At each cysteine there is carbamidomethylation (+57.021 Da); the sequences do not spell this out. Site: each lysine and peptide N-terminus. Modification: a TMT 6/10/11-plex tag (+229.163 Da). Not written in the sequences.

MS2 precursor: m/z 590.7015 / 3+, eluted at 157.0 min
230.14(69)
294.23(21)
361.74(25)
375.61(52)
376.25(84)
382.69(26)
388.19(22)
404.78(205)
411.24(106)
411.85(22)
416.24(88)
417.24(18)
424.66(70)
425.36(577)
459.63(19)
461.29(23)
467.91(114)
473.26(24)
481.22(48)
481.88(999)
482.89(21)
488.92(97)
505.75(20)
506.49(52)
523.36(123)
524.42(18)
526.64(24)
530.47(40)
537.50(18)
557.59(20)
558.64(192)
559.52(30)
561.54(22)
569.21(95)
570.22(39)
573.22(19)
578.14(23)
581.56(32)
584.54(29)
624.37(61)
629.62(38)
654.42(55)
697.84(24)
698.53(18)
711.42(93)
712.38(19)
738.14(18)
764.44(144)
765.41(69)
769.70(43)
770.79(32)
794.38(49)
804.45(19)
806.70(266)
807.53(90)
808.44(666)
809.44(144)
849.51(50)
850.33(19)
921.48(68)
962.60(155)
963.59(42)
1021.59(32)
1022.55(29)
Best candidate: KYVIPGMFK (firm)
PTMs: only the fixed ones
Formula: C77[13C]12H143N14[15N]3O17S
Backbone bonds with an ion: 7 of 8
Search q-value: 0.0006
Protein match: Cytoplasmic aconitate hydratase (Aco1, Q63270)
Organism: Rattus norvegicus
Neutral mass: 1769.083 Da
Order taken from the database: Y2-V3
What each peak is:
* 481.88 = b4 2+
* 808.44 = y5
* 425.36 = b3 2+
* 404.78 = y5 2+
* 558.64 = b6 2+
* 962.60 = b4
* 809.44 = y5 13C
* 523.36 = y2
* 711.42 = y4
* 376.25 = y1
* 921.48 = y6
* 624.37 = b7 2+
* 654.42 = y3
* 849.51 = b3
* 963.59 = b4 13C
* 530.47 = b5 2+
* 697.84 = b8 2+
* 461.29 = y6 2+
* 294.23 = b1 2+
* 712.38 = y4 13C
* 850.33 = b3 13C
* 524.42 = y2 13C

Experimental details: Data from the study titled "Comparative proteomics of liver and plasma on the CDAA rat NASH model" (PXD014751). The material is from Rattus norvegicus. Experimental condition: strain: Han Wistar (RjHan:WI); time: 12 weeks on diet; diet: CDAA and CSAA animals mixed in one TMT plex. The protease used was trypsin. Recorded with CID fragmentation (instrument: Orbitrap Fusion Lumos). Fragment m/z values are accurate only to about 0.5.